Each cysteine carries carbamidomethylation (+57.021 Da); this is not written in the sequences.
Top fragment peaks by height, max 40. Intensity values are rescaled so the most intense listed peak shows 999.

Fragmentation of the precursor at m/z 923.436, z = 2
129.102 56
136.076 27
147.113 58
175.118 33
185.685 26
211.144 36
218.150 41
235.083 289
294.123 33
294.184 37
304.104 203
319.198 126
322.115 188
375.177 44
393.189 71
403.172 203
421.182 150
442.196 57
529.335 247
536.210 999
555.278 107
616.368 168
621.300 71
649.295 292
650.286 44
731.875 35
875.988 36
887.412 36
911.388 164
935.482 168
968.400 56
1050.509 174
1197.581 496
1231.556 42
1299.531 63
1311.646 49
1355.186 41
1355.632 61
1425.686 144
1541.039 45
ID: HN[Ammonia-loss]SVDIFDGFDSPLTAK [0.75]
Precursor neutral mass: 1844.857 Da
Peak assignments:
- b(5), 536.21
- y(11), 1197.58
- b(6), 649.30
- b(2), 235.08
- y(5), 529.34
- b(4)-H2O, 403.17
- b(3)-H2O, 304.10
- b(3), 322.12
- y(10), 1050.51
- y(6), 616.37
- y(9), 935.48
- b(8), 911.39
- b(4), 421.18
- y(13), 1425.69
- y(3), 319.20
- a(6), 621.30
- a(4), 393.19
- b(12)-H2O, 1299.53
- y(1), 147.11
- y(1)-H2O, 129.10
- b(9), 968.40
- y(2), 218.15
- internal-PL, 211.14
- a(3), 294.12

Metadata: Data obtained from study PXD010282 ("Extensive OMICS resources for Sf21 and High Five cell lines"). Species listed for the study: Spodoptera frugiperda and Trichoplusia ni. Sample details: strain: High Five; material: cells; extract: tryptic peptides, high pH reversed-phase prefractionated; method: MaxQuant Andromeda peak list, HCD FTMS. enzyme=trypsin. Processing: isotope clusters collapsed and converted to charge 1; other peaks left as measured.